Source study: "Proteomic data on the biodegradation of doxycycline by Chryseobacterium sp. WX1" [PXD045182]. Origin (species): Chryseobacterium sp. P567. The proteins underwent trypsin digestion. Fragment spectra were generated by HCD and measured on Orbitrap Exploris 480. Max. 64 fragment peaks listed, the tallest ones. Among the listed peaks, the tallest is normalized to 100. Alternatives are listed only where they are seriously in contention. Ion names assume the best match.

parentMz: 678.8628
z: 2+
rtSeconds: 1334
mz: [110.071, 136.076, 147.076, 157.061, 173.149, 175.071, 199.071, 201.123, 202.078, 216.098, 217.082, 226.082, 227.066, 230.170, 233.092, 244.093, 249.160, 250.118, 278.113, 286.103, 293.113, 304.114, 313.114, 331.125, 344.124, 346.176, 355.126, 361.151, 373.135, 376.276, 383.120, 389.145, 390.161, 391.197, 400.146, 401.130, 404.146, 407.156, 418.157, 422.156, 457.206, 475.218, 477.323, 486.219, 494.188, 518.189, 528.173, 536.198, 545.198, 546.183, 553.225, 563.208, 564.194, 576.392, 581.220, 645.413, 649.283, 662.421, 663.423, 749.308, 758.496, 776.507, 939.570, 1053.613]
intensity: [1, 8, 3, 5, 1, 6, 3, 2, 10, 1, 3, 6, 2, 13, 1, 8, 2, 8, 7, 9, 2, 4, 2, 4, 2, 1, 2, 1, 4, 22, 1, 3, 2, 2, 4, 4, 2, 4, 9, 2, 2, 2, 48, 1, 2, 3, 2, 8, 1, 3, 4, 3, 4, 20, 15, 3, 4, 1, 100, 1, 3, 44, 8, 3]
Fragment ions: 376.28 [y1 +K(+229.16)]; 477.32 [y2 +T]; 576.39 [y3 +V]; 663.42 [y4 +S]; 776.51 [y5 +I]; 939.57 [y6 +Y]; 1053.61 [y7 +N]; 175.07 [b2 +SS]; 304.11 [b3 +E]; 418.16 [b4 +N]; 581.22 [b5 +Y]; 645.41 [y4-H2O]; 758.50 [y5-H2O]; 157.06 [b2-H2O]; 286.10 [b3-H2O]; 400.15 [b4-H2O]; 401.13 [b4-NH3]; 563.21 [b5-H2O]; 564.19 [b5-NH3]; 147.08 [a2]; 390.16 [a4]; 553.23 [a5]; 199.07 [internal-SE-H2O]; 201.12 [internal-IS]; 216.10 [internal-EN-CO]; 217.08 [internal-SE]; 226.08 [internal-EN-H2O]; 244.09 [internal-EN]; 250.12 [internal-NY-CO]; 278.11 [internal-NY]; 313.11 [internal-SEN-H2O]; 331.13 [internal-SEN]; 389.15 [internal-ENY-H2O]; 391.20 [internal-NYI]; 407.16 [internal-ENY]; 494.19 [internal-SENY]; 136.08 [Imm-Y]; 230.17 [whole tag]
Hits:
1) SSENYISVTK(+229.16) 80%
2) SSENYLSVTK(+229.16) 15%